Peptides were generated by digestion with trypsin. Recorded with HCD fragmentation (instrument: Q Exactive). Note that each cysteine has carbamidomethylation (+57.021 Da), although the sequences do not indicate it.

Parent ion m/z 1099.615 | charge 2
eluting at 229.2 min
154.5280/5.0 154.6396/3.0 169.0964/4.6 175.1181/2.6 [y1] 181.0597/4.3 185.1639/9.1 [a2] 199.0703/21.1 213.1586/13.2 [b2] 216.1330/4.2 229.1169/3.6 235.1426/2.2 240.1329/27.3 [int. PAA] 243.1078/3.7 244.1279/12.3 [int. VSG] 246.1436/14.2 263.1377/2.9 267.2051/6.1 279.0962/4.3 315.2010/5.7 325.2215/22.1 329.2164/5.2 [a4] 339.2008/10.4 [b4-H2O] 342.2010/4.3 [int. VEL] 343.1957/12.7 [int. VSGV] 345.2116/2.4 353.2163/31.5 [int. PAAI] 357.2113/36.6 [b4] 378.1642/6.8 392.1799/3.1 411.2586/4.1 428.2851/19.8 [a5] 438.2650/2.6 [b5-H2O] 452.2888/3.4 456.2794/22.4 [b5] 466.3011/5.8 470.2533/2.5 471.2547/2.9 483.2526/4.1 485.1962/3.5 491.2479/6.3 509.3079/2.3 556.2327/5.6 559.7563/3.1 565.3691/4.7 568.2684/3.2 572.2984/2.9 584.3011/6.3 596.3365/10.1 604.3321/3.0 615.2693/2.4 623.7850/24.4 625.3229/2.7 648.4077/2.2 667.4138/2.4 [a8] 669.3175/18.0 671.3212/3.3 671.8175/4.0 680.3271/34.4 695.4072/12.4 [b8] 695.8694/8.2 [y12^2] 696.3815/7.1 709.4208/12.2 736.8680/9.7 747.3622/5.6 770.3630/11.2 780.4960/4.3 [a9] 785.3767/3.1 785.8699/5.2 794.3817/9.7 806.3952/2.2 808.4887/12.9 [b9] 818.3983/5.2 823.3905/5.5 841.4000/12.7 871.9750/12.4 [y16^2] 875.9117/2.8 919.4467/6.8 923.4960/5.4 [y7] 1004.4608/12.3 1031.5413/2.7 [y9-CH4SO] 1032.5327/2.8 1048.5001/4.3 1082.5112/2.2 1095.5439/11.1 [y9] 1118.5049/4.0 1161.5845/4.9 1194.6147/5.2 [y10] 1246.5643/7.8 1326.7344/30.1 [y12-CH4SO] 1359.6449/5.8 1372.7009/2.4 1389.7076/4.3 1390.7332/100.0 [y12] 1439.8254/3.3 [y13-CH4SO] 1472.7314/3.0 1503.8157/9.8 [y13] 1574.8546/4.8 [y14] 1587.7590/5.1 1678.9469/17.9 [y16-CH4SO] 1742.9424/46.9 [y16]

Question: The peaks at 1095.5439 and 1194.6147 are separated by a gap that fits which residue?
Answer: A difference of 99.0708 is observed; it matches valine (V), residue mass 99.0684.

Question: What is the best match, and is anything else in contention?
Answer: IVSGVPAAIPVVGDFM[+15.9949]VELLR
ID confidence: confident
Competing matches: -

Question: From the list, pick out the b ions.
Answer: b2, b4, b5, b8 and b9.

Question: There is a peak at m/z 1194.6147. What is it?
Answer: The peak at m/z 1194.6147 is assigned to y10, which represents the last 10 residues (VGDFMVELLR), charge 1+.

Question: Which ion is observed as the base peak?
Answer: What appears at m/z 1390.7332 is y12, namely the last 12 residues (PVVGDFMVELLR), charge 1+.